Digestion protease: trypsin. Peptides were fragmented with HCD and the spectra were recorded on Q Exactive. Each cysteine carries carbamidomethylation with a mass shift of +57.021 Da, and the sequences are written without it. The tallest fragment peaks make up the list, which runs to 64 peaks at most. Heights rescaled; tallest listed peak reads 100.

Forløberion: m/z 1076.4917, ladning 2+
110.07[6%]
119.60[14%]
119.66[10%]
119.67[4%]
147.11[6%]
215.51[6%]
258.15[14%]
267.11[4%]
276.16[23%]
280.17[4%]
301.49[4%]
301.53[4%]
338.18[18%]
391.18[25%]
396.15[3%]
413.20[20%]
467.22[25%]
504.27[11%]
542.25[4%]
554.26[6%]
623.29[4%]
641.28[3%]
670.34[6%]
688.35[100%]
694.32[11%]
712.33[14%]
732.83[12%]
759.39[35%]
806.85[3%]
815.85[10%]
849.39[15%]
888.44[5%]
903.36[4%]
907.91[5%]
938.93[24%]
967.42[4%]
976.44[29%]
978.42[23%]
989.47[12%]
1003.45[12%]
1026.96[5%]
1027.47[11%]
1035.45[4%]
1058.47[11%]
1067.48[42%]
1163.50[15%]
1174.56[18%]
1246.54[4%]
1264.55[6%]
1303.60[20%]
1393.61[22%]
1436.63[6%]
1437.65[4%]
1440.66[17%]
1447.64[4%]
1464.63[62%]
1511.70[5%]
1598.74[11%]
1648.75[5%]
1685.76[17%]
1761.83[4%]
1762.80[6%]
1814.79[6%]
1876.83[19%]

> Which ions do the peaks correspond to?
147.11 [y1 +K], 276.16 [y2 +E], 391.18 [y3 +D], 504.27 [y4 +I], 688.35 [y6 +PS], 759.39 [y7 +A], 888.44 [y8 +E], 989.47 [y9 +T], 1174.56 [y11 +GQ], 1303.60 [y12 +E], 1440.66 [y13 +H], 1511.70 [y14 +A], 1598.74 [y15 +S], 1685.76 [y16 +S], 1814.79 [y17 +E], 907.91 [y17 2+], 976.44 [y18 2+ +H], 1026.96 [y19 2+ +T], 338.18 [b3 +VTH], 467.22 [b4 +E], 554.26 [b5 +S], 641.28 [b6 +S], 712.33 [b7 +A], 849.39 [b8 +H], 978.42 [b9 +E], 1035.45 [b10 +G], 1163.50 [b11 +Q], 1264.55 [b12 +T], 1393.61 [b13 +E], 1464.63 [b14 +A], 732.83 [b14 2+], 1648.75 [b16 +PS], 1761.83 [b17 +I], 1876.83 [b18 +D], 938.93 [b18 2+], 1003.45 [b19 2+ +E], 258.15 [y2-H2O], 670.34 [y6-H2O], 967.42 [y18-H2O 2+], 623.29 [b6-H2O], 694.32 [b7-H2O], 1246.54 [b12-H2O], 815.85 [b16-H2O 2+], 1067.48 [p-H2O 2+], 267.11 [HE internal], 413.20 [PSID internal], 542.25 [PSIDE internal], 110.07 [immonium H], 1027.47 [y19 2+ iso1]

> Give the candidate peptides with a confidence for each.
VTHESSAHEGQTEAPSIDEK 0.99

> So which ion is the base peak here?
The peak at m/z 688.35 is y6: the last 6 residues (PSIDEK), charge 1+.

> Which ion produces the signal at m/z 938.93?
m/z 938.93 represents b18 2+, namely the first 18 residues (VTHESSAHEGQTEAPSID), charge 2+.

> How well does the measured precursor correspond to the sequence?
Using the theoretical m/z of 1076.4931, one obtains an error of -1.3 ppm.